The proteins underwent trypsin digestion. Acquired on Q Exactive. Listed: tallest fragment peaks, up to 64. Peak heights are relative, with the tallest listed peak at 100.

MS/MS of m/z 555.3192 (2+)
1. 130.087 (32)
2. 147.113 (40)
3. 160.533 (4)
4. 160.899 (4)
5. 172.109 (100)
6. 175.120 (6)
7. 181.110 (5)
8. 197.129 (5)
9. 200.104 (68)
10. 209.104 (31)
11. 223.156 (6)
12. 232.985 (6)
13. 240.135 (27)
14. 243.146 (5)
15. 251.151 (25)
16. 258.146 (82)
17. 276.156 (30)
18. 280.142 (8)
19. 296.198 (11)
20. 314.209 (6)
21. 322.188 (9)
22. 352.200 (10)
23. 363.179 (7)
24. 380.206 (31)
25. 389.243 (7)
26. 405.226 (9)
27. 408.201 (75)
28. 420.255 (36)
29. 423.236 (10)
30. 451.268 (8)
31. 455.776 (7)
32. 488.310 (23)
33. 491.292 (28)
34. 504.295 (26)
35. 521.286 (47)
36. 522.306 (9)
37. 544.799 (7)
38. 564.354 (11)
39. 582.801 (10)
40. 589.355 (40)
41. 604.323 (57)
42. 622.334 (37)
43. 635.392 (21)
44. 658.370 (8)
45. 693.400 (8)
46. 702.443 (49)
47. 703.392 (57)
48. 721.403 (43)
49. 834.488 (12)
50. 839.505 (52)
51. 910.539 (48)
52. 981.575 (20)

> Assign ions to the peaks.
147.11,y1 +K
276.16,y2 +E
389.24,y3 +I
488.31,y4 +V
589.36,y5 +T
702.44,y6 +L
839.51,y7 +H
420.26,y7++
910.54,y8 +A
455.78,y8++
981.58,y9 +A
491.29,y9++
200.10,b2 +[Carbamidomethyl]-AA
408.20,b4 +AH
521.29,b5 +L
622.33,b6 +T
721.40,b7 +V
834.49,b8 +I
130.09,y1-NH3
258.15,y2-H2O
604.32,b6-H2O
703.39,b7-H2O
352.20,b7-H2O++
172.11,a2
243.15,a3
380.21,a4
181.11,int AH-CO
209.10,int AH
223.16,int HL-CO
251.15,int HL
280.14,int AAH
296.20,int LTV-H2O
314.21,int LTV
322.19,int AHL
423.24,int AHLT
451.27,int HLTV

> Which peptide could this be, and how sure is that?
[Carbamidomethyl]-AAAHLTVIEK
Chance of being right: 90%
Also possible: none

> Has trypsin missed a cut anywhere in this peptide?
It has none.

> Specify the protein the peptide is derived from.
Titin (Ttn, A2ASS6), residues 14419 to 14428.